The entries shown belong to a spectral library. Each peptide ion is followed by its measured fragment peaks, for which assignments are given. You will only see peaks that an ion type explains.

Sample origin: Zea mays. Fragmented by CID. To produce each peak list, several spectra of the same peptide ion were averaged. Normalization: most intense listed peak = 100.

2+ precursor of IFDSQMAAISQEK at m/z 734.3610
    376.177:20 (b3)
    463.215:23 (b4)
    478.186:19 (internal FDSQ)
    491.239:95 (y4)
    573.257:25 (b5-18)
    591.269:16 (b5)
    595.270:19 (y11-18^2)
    604.272:12 (y11^2)
    604.322:50 (y5)
    669.299:13 (y12-17^2)
    675.358:65 (y6)
    694.319:8 (a6)
    722.300:18 (b6)
    746.394:100 (y7)
    793.336:11 (b7)
    864.385:16 (b8)
    877.432:90 (y8)
    988.461:16 (y9-17)
    1005.495:28 (y9)
    1092.524:38 (y10)
    1207.545:57 (y11)
    1354.621:14 (y12)
    1355.612:22 (y12 isotope)
Certainty: secure, 99%